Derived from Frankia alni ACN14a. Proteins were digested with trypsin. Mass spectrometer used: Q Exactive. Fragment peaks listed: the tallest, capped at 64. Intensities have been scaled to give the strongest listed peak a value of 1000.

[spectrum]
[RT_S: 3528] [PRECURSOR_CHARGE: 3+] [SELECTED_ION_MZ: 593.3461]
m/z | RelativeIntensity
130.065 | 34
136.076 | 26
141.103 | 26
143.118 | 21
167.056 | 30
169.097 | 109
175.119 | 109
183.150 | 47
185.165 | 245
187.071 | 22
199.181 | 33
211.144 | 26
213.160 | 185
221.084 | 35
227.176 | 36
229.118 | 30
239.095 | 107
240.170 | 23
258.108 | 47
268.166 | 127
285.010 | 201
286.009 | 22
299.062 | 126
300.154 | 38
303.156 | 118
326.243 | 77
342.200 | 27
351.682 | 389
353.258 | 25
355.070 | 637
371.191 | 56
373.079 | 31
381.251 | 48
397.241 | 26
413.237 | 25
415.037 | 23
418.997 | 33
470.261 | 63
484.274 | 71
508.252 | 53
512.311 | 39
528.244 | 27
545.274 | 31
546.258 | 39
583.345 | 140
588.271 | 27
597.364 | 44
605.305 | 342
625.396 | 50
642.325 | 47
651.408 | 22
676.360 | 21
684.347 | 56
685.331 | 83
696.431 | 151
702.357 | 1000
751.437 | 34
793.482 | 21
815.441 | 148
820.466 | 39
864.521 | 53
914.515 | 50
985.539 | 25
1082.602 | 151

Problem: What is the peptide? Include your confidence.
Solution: VILLDAAPAVLPPFGER
Certainty: very strong, 99%

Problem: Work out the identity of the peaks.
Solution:
- 141.103: int. AP-CO
- 169.097: int. AP
- 175.119: y1
- 183.150: int. LP-CO
- 185.165: a2
- 187.071: int. DA
- 199.181: int. IL-CO
- 211.144: int. LP
- 213.160: b2
- 227.176: int. IL
- 229.118: int. LD
- 258.108: int. DAA
- 268.166: int. PAV
- 300.154: int. LDA
- 303.156: y5++
- 326.243: b3
- 342.200: int. LLD
- 351.682: y6++
- 371.191: int. LDAA
- 381.251: int. PAVL
- 413.237: int. LLDA
- 484.274: y9-H2O++
- 508.252: y4
- 528.244: int. PPFGE
- 605.305: y5
- 625.396: b6
- 684.347: y6-H2O
- 685.331: y6-NH3
- 696.431: b7
- 702.357: y6
- 793.482: b8
- 815.441: y7
- 864.521: b9
- 914.515: y8
- 985.539: y9
- 1082.602: y10

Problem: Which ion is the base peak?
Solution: m/z 702.357 corresponds to y6, i.e. the last 6 residues (PPFGER), charge 1+.

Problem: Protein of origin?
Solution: NADH:ubiquinone reductase (non-electrogenic) (ndh, Q0RQ99), residues 221 to 237.

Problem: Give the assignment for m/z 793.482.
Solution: The identity of the m/z 793.482 peak is b8: the first 8 residues (VILLDAAP), charge 1+.